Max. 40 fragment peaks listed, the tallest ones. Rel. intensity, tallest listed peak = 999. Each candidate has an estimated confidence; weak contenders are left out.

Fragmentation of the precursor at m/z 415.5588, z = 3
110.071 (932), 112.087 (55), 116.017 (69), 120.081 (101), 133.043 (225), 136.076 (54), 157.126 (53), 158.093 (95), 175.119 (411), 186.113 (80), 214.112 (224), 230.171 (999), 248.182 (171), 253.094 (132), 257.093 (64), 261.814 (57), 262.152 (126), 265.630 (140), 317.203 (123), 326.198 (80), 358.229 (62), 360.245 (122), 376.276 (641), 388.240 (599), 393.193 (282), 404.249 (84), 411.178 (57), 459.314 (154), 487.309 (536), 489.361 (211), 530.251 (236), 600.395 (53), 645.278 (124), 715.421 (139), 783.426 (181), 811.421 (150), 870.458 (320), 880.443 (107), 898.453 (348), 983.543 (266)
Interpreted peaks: y(1) +R = 175.119 | y(2) +S = 262.152 | y(3) +M = 393.193 | y(4) +H = 530.251 | y(4)(2+) = 265.630 | y(5) +D = 645.278 | b(1) +(tmt)-S = 317.203 | b(2) +A = 388.240 | b(3) +V = 487.309 | b(4) +I = 600.395 | b(5) +D = 715.421 | y(1)-NH3 = 158.093 | a(2) = 360.245 | a(3) = 459.314 | int. DH = 253.094 | imm H = 110.071 | imm R-NH3 = 112.087 | tag ion = 230.171
Top hit: (tmt)-SAVIDHMSR, 0.99
Mods: a TMT 6/10/11-plex tag on the N-terminus
Monoisotopic mass: 1243.6546 Da
Precursor error: -0.0 ppm
Explained intensity: 59%
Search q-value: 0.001
From protein: Laminin subunit alpha-3 (LAMA3, Q16787)
Neutral mass: 1243.655 Da
Stretches of unproven order: none

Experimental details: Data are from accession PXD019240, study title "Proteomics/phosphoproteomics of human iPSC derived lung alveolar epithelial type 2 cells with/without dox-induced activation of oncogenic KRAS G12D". The sample was obtained from Homo sapiens. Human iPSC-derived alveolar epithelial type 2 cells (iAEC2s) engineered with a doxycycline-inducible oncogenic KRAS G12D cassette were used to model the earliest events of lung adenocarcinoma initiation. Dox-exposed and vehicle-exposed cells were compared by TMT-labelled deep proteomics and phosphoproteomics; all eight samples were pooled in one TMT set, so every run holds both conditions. Recorded for this sample: strain: iPSC line with NKX2-1 GFP and SFTPC tdTomato reporters; material: iPSC-derived alveolar epithelial type 2 cells; genotype: doxycycline-inducible KRAS G12D in AAVS1; extract: whole proteome; tmt mix: doxycycline vs vehicle. Protein cleavage by trypsin. MS/MS acquired on Q Exactive HF-X. Processing: isotope clusters collapsed and converted to charge 1; other peaks left as measured.